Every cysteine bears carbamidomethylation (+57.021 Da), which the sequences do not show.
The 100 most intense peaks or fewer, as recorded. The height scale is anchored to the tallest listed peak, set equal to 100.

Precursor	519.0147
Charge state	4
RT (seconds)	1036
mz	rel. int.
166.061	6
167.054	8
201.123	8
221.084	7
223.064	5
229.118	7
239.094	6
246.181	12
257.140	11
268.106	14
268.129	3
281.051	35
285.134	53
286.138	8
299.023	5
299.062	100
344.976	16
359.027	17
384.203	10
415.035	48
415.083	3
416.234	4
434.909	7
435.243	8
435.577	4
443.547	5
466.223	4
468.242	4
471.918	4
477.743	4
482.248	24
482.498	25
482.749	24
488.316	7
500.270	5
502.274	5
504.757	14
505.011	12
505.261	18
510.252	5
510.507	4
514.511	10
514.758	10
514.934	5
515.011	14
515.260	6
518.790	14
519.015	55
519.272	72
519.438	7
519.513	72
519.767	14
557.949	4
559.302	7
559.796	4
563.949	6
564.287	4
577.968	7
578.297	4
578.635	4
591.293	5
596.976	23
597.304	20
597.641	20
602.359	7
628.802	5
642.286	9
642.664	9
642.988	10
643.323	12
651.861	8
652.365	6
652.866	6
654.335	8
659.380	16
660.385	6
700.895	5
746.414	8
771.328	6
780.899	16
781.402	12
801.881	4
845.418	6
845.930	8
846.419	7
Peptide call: FHVEEEGKGKDASGNK[GG]VK
Estimated confidence: 0.98
Calculated monoisotopic mass: 2072.0287 Da | Mass error: +0.5 ppm | Share of listed intensity explained: 42% | Cleavages seen: 14 of 17 | Protein match: Phosphoglycerate kinase 1 (Pgk1, P09411) | Residues: 124-141 | Measured neutral mass: 2072.030 Da | Residues the ladder does not order: G7-K8, G9-D11
Fragment assignments: [(246.181, "y2"), (488.316, "y3"), (602.359, "y4"), (659.380, "y5"), (746.414, "y6"), (559.302, "y10^2"), (651.861, "y12^2"), (434.909, "y12^3"), (780.899, "y14^2"), (845.418, "y15^2"), (563.949, "y15^3"), (596.976, "y16^3"), (642.664, "y17^3"), (482.248, "y17^4"), (285.134, "b2"), (384.203, "b3"), (642.286, "b5"), (771.328, "b6"), (628.802, "b11^2"), (642.988, "b17^3"), (257.140, "a2"), (514.511, "p-H2O^4"), (514.758, "p-NH3^4"), (519.015, "p^4"), (286.138, "b2+i"), (435.243, "y12^3+i"), (435.577, "y12^3+2i"), (482.498, "y17^4+i"), (482.749, "y17^4+2i"), (515.011, "p-NH3^4+i"), (515.260, "p-NH3^4+2i"), (564.287, "y15^3+i"), (643.323, "b17^3+i"), (652.365, "y12^2+i"), (652.866, "y12^2+2i"), (660.385, "y5+i"), (781.402, "y14^2+i")]

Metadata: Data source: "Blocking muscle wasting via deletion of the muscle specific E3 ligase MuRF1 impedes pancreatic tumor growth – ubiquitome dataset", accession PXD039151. The sample was prepared from Mus musculus. The study asks whether the muscle-specific E3 ubiquitin ligase MuRF1 is required for muscle wasting caused by pancreatic cancer. Wild-type and MuRF1 knockout mice received orthotopic KPC pancreatic tumor cells or saline (sham), and tibialis anterior muscles were collected over tumor progression. This dataset covers the ubiquitinome, measured on pooled muscle samples per group. Sample conditions: material: tibialis anterior muscle (pooled); extract: diGly (K-ε-GG) ubiquitin remnant peptide enrichment. The proteins underwent trypsin digestion. Setup: Orbitrap Fusion Lumos, HCD.